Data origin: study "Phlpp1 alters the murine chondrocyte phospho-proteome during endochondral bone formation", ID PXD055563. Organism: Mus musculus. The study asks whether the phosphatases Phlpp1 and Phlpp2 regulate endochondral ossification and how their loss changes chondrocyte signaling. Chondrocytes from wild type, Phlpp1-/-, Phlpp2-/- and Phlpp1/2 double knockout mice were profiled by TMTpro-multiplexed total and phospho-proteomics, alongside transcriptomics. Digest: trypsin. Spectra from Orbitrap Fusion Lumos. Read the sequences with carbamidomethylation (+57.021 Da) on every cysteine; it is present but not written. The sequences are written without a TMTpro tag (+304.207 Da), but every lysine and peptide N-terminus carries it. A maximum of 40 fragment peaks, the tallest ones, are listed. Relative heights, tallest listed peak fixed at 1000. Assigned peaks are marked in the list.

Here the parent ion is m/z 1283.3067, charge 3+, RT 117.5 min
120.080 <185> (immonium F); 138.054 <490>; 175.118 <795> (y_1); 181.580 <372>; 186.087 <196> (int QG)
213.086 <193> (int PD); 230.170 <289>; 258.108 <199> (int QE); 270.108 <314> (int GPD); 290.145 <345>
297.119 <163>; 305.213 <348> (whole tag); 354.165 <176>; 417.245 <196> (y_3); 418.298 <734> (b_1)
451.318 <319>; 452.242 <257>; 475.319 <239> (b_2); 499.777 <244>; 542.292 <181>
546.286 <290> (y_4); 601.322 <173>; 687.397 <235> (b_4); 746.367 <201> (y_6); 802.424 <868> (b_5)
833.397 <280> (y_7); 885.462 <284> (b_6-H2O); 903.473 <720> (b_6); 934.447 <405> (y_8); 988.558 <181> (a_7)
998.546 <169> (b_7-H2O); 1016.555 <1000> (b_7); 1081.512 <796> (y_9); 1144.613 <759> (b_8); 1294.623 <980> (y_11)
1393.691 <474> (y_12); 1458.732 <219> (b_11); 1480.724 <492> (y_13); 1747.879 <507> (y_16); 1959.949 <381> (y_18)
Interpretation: LGPDDTLQGQELSTEPDGPLSVNVFTSAEELER 99%
Mods: only the fixed ones; Chemical formula: C159[13C]7H264N40[15N]2O62; Precursor mass error: +0.3 ppm; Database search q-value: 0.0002; Protein match: Protein eva-1 homolog B (Eva1b, Q8K2Y3); Position in protein: 90-122; Residues the ladder does not order: P3-D4, G9-E11, L12-E15, P16-D17, G18-L20, N23-V24, A28-E29, L31-E32